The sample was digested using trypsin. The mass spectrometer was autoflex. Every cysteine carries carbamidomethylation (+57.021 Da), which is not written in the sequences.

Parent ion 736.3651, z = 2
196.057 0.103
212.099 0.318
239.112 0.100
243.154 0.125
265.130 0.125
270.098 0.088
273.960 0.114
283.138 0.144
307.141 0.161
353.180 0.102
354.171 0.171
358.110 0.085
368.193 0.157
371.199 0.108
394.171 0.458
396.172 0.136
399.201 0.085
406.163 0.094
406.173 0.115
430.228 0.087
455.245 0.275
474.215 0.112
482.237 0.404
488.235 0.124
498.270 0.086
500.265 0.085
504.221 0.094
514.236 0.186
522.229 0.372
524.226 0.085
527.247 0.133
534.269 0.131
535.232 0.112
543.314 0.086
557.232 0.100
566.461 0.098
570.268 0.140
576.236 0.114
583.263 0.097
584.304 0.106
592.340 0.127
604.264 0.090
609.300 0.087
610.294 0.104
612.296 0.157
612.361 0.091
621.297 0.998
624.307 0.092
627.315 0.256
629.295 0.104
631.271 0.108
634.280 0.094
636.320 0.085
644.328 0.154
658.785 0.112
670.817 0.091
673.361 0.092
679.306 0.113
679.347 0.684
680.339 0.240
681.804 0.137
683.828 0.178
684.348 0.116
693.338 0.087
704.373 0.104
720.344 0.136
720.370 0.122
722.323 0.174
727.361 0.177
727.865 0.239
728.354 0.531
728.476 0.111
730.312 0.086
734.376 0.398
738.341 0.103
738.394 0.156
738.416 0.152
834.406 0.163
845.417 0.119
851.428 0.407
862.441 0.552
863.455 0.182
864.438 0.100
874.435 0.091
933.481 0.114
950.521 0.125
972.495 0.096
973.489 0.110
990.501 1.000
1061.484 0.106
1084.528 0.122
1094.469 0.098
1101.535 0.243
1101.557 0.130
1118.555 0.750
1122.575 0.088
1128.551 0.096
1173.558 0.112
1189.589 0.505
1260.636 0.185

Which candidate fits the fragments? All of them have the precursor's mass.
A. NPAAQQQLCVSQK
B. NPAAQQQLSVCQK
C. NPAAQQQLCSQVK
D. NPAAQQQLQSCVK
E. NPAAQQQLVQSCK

Answer: E

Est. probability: 99%
Explained peaks:
- 307.14: y2
- 394.17: y3
- 522.23: y4
- 621.30: y5
- 734.38: y6
- 862.44: y7
- 990.50: y8
- 1118.56: y9
- 1189.59: y10
- 1260.64: y11
- 679.35: y12++
- 212.10: b2
- 283.14: b3
- 354.17: b4
- 482.24: b5
- 610.29: b6
- 738.34: b7
- 851.43: b8
- 950.52: b9
- 504.22: y4-H2O
- 604.26: y5-NH3
- 845.42: y7-NH3
- 972.50: y8-H2O
- 973.49: y8-NH3
- 1101.54: y9-NH3
- 670.82: y12-NH3++
- 265.13: b3-H2O
- 720.34: b7-H2O
- 834.41: b8-NH3
- 933.48: b9-NH3
- 727.36: precursor-H2O++
- 727.87: precursor-NH3++
- 624.31: int PAAQQQ